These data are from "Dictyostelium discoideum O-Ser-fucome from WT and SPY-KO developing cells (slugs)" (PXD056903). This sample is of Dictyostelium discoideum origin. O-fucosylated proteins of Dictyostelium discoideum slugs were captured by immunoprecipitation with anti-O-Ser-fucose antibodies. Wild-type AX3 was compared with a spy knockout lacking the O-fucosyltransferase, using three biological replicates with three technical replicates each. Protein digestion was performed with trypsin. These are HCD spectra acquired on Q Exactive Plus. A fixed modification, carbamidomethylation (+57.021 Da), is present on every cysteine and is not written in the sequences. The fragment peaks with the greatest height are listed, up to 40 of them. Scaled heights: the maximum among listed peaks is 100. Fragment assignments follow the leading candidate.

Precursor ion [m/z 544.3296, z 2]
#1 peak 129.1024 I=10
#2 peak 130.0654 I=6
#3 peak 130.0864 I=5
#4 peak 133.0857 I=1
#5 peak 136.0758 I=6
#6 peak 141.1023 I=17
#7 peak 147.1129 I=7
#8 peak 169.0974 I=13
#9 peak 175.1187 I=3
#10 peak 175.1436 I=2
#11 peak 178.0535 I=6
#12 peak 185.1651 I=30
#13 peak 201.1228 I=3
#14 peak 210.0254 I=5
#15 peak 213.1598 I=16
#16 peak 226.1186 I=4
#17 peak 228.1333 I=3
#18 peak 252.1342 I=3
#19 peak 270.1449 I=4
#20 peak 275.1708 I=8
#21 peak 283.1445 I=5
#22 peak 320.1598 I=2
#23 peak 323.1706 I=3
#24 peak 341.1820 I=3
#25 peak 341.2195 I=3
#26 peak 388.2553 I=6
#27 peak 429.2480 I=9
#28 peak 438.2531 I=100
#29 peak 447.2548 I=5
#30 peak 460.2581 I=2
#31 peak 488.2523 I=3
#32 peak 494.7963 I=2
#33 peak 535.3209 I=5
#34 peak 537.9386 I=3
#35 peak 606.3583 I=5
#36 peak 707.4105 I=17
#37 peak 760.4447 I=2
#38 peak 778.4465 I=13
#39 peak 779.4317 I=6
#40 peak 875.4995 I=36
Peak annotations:
m/z 129.1024: y1-18
m/z 130.0864: y1-17
m/z 141.1023: internal PA-28
m/z 147.1129: y1
m/z 169.0974: internal PA
m/z 185.1651: a2
m/z 201.1228: y2-17
m/z 213.1598: b2
m/z 252.1342: internal PAT-18
m/z 270.1449: internal PAT
m/z 275.1708: y3
m/z 320.1598: internal TAF
m/z 341.1820: internal PATA
m/z 388.2553: y4
m/z 429.2480: y9-18^2
m/z 438.2531: y9^2
m/z 488.2523: internal PATAF
m/z 494.7963: y10^2
m/z 535.3209: y5
m/z 606.3583: y6
m/z 707.4105: y7
m/z 778.4465: y8
m/z 875.4995: y9
Proposed sequence: VLPATAFLGAK
Chance of being right: 0.99
Calculated monoisotopic mass: 1086.6437 Da
Precursor mass error: +0.8 ppm
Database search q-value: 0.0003
Neutral mass: 1086.645 Da